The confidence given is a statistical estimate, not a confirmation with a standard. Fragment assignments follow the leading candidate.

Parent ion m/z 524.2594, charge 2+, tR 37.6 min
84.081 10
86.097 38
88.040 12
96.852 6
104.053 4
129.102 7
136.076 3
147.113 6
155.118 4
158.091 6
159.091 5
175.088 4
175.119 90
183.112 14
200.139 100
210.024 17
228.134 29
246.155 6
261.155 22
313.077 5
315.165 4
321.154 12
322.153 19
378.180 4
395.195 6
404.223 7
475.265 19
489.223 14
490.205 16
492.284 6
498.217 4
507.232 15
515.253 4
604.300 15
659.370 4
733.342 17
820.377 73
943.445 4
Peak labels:
175.12  y1
404.22  y3
475.27  y4
604.30  y5
733.34  y6
820.38  y7
228.13  b2
315.17  b3
158.09  y1-NH3
200.14  a2
515.25  parent-H2O++
86.10  immonium L/I
Peptide call: NLSEEATQR
Confidence: 0.99
Modified residues: none
Molecular formula: C41H70N14O18
Calculated monoisotopic mass: 1046.4993 Da
Error: +4.8 ppm
Share of listed intensity explained: 64%
Bond coverage: 6 of 8
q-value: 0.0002
Residues the ladder does not order: N1-L2, T7-Q8

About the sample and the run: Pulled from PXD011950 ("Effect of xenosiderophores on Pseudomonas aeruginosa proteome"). Organism of origin: Pseudomonas aeruginosa PAO1. Proteins were proteolysed with trypsin. The instrument used was Q Exactive.